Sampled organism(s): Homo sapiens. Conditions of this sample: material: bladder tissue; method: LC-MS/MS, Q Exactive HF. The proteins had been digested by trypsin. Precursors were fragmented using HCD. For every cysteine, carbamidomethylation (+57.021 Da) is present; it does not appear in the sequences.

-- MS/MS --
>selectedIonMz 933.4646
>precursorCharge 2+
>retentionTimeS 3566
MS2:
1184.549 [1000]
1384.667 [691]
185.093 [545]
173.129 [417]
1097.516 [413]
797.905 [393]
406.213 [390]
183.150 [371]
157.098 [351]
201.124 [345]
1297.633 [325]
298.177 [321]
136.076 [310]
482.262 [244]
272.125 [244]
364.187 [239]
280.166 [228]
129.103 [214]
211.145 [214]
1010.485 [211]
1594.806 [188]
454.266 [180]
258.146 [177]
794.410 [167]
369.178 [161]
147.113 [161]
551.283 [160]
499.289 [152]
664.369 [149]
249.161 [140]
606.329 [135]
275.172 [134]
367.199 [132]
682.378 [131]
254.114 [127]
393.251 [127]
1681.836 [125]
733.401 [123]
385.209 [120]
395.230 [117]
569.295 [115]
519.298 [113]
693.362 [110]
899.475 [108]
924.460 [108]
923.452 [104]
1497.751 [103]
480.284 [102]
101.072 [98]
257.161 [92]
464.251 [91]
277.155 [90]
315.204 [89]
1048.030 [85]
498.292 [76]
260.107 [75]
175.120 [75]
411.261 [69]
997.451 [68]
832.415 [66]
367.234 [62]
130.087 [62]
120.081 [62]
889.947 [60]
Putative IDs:
1. SPSPISISSSETSSIMQK, probability 0.99
Mods: none
Elemental formula: C77H132N20O31S
Calculated mass: 1864.9088 Da
Precursor error: +3.1 ppm
Intensity explained: 84%
Bonds covered: 17 of 17
From protein: Centrosome-associated protein 350 (CEP350, Q5VT06)
Protein positions: 1828-1845
Taxon: Homo sapiens
Neutral mass: 1864.915 Da
Order not shown by the fragments: none
Peak annotations: y1 +K at 147.113, y2 +Q at 275.172, y3 +M at 406.213, y4 +I at 519.298, y5 +S at 606.329, y6 +S at 693.362, y7 +T at 794.410, y8 +E at 923.452, y9 +S at 1010.485, y10 +S at 1097.516, y11 +S at 1184.549, y12 +I at 1297.633, y13 +S at 1384.667, y14 +I at 1497.751, y15 +P at 1594.806, y15 2+ at 797.905, y16 +S at 1681.836, y17 2+ +P at 889.947, b2 +SP at 185.093, b3 +S at 272.125, b4 +P at 369.178, b5 +I at 482.262, b6 +S at 569.295, b7 +I at 682.378, y1-H2O at 129.103, y1-NH3 at 130.087, y2-H2O at 257.161, y2-NH3 at 258.146, y16-H2O 2+ at 832.415, b3-H2O at 254.114, b5-H2O at 464.251, b6-H2O at 551.283, b7-H2O at 664.369, a2 at 157.098, a5 at 454.266, precursor-H2O 2+ at 924.460, internal IS-CO at 173.129, internal PI-CO at 183.150, internal IS at 201.124, internal PI at 211.145, internal MQ at 260.107, internal SPI-H2O at 280.166, internal SPI at 298.177, internal SPIS at 385.209, internal PSPI at 395.230, internal PISI at 411.261, internal PISIS at 498.292, immonium Q at 101.072